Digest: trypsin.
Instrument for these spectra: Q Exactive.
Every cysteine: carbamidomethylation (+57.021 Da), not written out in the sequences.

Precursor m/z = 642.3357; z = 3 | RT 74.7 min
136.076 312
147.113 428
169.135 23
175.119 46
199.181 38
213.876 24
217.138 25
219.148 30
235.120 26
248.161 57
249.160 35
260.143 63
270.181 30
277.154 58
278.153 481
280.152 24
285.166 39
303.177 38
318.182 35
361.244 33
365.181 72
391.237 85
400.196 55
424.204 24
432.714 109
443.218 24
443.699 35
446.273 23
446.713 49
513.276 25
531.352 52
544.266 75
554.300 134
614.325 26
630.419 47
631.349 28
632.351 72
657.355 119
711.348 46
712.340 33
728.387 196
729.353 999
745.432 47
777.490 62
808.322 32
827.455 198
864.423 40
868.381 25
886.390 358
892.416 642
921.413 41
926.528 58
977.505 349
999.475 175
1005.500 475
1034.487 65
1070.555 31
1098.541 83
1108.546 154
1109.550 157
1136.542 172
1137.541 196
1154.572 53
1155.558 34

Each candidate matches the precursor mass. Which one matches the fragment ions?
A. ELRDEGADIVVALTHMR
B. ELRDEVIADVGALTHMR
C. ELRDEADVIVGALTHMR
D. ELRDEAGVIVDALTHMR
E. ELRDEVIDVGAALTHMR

Answer: A

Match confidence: 99%
Fragment annotation:
- y1, 175.119
- y3, 443.218
- b8 2+, 443.699
- y4, 544.266
- y5, 657.355
- y6, 728.387
- y7, 827.455
- b8-H2O, 868.381
- b8, 886.390
- y8, 926.528
- b9, 999.475
- a10, 1070.555
- b10, 1098.541
Looks chimeric with: ILPHDNDTGALFVAVITK (3+), giving y1 147.113, y2 248.161, y3 361.244, y5 531.352, y6 630.419, y7 777.490, b10 1034.487